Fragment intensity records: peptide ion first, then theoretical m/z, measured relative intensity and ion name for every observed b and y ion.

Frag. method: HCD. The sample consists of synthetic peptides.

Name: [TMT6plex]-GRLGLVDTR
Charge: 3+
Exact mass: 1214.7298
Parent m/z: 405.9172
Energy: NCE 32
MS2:
(276.1666 1000) (y2+)
(470.7925 910) (b7++)
(175.1190 100) (y1+)
(413.2790 80) (b6++)
(490.2620 80) (y4+)
(391.1936 70) (y3+)
(222.1500 60) (b2++)
(660.3675 60) (y6+)
(363.7448 40) (b5++)
(307.2028 30) (b4++)
(521.3163 30) (b8++)
(603.3461 30) (y5+)
(773.4516 30) (y7+)
(726.4824 20) (b5+)

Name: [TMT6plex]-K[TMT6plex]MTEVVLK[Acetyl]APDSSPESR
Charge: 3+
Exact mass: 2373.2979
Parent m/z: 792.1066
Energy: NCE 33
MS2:
(573.8515 1000) (b6++)
(874.3901 690) (y8+)
(524.3173 640) (b5++)
(715.4463 530) (b8++)
(630.3935 510) (b7++)
(474.7831 400) (b4++)
(662.3104 350) (y6+)
(945.4272 320) (y9+)
(750.9648 270) (b9++)
(437.6987 210) (y8++)
(262.1510 170) (y2+)
(1115.5327 150) (y10+)
(1146.6957 100) (b6+)
(488.2463 90) (y4+)
(777.3373 80) (y7+)
(1228.6168 80) (y11+)
(1047.6273 70) (b5+)
(1259.7798 70) (b7+)
(473.2173 60) (y9++)
(410.2618 50) (b3++)
(948.5588 50) (b4+)
(175.1190 40) (y1+)
(575.2784 40) (y5+)
(1327.6852 30) (y12+)
(294.2177 20) (b1++)
(359.7379 20) (b2++)
(558.2700 20) (y10++)
(587.4281 20) (b1+)
(1429.8853 20) (b8+)
(614.8120 10) (y11++)
(819.5163 10) (b3+)
(857.0047 10) (b11++)
(1426.7537 10) (y13+)
(1500.9224 10) (b9+)

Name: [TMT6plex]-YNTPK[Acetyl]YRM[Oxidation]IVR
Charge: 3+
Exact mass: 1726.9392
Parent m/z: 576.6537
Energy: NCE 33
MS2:
(175.1190 1000) (y1+)
(608.3242 260) (b3+)
(507.2765 190) (b2+)
(777.4210 150) (b10++)
(597.8271 110) (b7++)
(393.2336 100) (b1+)
(727.8868 100) (b9++)
(274.1874 60) (y2+)
(387.2714 60) (y3+)
(438.2448 50) (b5++)
(875.4824 50) (b5+)
(534.3068 40) (y4+)
(668.3637 40) (y10++)
(671.3448 40) (b8++)
(560.8184 30) (y8++)
(690.4080 30) (y5+)
(611.3423 20) (y9++)
(705.3769 20) (b4+)
(1038.5458 10) (b6+)

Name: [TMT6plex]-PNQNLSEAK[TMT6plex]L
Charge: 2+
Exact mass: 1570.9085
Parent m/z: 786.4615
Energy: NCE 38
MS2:
(560.3969 1000) (y3+)
(776.4716 840) (y5+)
(683.3674 820) (b4+)
(569.3245 610) (b3+)
(720.9142 590) (b9++)
(1012.5261 590) (b7+)
(441.2659 540) (b2+)
(489.3598 520) (y2+)
(796.4515 510) (b5+)
(1003.5985 420) (y7+)
(1083.5632 380) (b8+)
(889.5556 360) (y6+)
(689.4395 320) (y4+)
(883.4835 310) (b6+)
(1131.6571 160) (y8+)
(1245.7001 130) (y9+)

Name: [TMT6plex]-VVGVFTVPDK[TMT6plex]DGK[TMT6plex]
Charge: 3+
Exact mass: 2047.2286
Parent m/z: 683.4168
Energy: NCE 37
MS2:
(453.2946 1000) (y4++)
(559.3345 940) (y6++)
(329.2386 810) (b1+)
(433.2972 770) (y2+)
(584.3969 530) (b4+)
(1117.6617 480) (y6+)
(428.3070 390) (b2+)
(485.3285 380) (b3+)
(832.5130 310) (b6+)
(731.4653 300) (b5+)
(860.5059 230) (y12++)
(732.9268 220) (y9++)
(808.4766 200) (b11++)
(810.9717 200) (y11++)
(608.8687 150) (y7++)
(931.5814 150) (b7+)
(548.3242 140) (y3+)
(659.3926 130) (y8++)
(905.5820 100) (y4+)
(1143.6611 100) (b9+)
(376.2757 80) (y1+)
(1464.8462 70) (y9+)
(782.4610 60) (y10++)
(1216.7301 50) (y7+)
(1317.7778 50) (y8+)
(1020.6090 40) (y5+)
(750.9631 30) (b10++)
(1563.9147 30) (y10+)
(510.8081 20) (y5++)
(836.9874 20) (b12++)

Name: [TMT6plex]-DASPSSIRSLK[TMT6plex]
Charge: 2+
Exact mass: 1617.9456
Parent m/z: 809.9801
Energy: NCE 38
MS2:
(637.8851 1000) (y10++)
(345.1971 280) (b1+)
(1274.7629 220) (y10+)
(503.2663 200) (b3+)
(376.2757 180) (y1+)
(416.2343 180) (b2+)
(1116.6938 180) (y8+)
(576.3918 110) (y3+)
(1203.7258 90) (y9+)
(522.2878 80) (b8++)
(558.8505 70) (y8++)
(489.3598 60) (y2+)
(602.3666 60) (y9++)
(622.3458 50) (b10++)
(774.3831 40) (b6+)
(887.4672 40) (b7+)
(466.8082 30) (y6++)
(565.8038 30) (b9++)
(687.3511 30) (b5+)
(1043.5682 30) (b8+)

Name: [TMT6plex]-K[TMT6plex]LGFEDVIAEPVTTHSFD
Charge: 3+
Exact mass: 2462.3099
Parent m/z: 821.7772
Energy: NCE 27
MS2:
(780.9555 1000) (b10++)
(680.9156 480) (b8++)
(574.8394 470) (b6++)
(624.3737 420) (b7++)
(716.4342 370) (b9++)
(903.4207 210) (y8+)
(505.2041 200) (y4+)
(879.0161 180) (b12++)
(707.2995 110) (y6+)
(1103.5004 90) (y10+)
(517.3259 80) (b5++)
(606.2518 80) (y5+)
(829.4819 80) (b11++)
(929.5400 70) (b13++)
(980.0638 60) (b14++)
(452.2140 40) (y8++)
(1216.5845 40) (y11+)
(452.8047 30) (b4++)
(1032.4633 30) (y9+)
(1315.6528 30) (y12+)
(1560.9038 30) (b10+)
(294.2177 20) (b1++)
(379.2704 20) (b3++)
(587.4281 20) (b1+)
(1247.7400 20) (b7+)
(1431.8612 20) (b9+)
(350.7597 10) (b2++)
(368.1452 10) (y3+)
(904.6021 10) (b4+)
(1048.5933 10) (b15++)
(1360.8241 10) (b8+)

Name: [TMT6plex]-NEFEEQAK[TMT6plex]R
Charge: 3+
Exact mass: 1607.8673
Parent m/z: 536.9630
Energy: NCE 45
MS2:
(473.2557 1000) (b2+)
(175.1190 910) (y1+)
(749.3668 420) (b4+)
(344.2131 390) (b1+)
(620.3242 390) (b3+)
(878.4093 210) (b5+)
(366.2399 140) (y4++)
(430.7612 130) (y5++)
(717.8851 100) (b8++)
(1006.4679 100) (b6+)
(568.8167 80) (y7++)
(1077.5050 70) (b7+)
(603.4139 60) (y3+)
(989.5577 60) (y6+)
(633.3380 50) (y8++)
(860.5151 50) (y5+)
(1136.6261 50) (y7+)
(495.2825 40) (y6++)
(731.4725 30) (y4+)
(302.2106 20) (y3++)
(532.3768 20) (y2+)